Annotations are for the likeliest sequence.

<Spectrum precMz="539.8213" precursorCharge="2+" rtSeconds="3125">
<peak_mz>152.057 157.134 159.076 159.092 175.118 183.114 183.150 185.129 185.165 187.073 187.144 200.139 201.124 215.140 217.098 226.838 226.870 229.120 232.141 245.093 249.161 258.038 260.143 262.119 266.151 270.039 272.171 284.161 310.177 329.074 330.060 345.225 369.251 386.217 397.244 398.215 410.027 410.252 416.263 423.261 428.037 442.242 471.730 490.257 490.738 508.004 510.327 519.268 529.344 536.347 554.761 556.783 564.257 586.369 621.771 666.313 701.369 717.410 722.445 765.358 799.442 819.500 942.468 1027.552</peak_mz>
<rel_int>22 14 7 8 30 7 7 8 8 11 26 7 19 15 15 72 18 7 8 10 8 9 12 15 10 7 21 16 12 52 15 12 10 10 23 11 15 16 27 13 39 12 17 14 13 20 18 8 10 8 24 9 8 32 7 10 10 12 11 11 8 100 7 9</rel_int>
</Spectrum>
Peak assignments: 310.177 -> y2 +YK | 423.261 -> y3 +L | 536.347 -> y4 +I | 722.445 -> y6 +SV | 819.500 -> y7 +P | 410.252 -> y7²⁺ | 260.143 -> b2 +MK
Proposed peptide: MKPSVILYK - near certain, 99%
Modifications: none
Chemical formula: C51H87N11O12S
Precursor mass error: +2.2 ppm
Explained intensity: 16%
Bonds covered: 5 of 8
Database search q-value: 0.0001
From protein: Glyoxylate/hydroxypyruvate reductase B (tkrA, P58220)
Protein positions: 1-9
Neutral mass: 1077.628 Da
Residues the ladder does not order: M1-K2, S4-V5, Y8-K9

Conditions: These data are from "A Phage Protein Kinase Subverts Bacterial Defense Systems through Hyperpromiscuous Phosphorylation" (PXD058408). The origin of the sample is Escherichia coli. Experimental condition: material: cells. Enzyme used for proteolysis: trypsin. For these spectra the fragmentation method was HCD.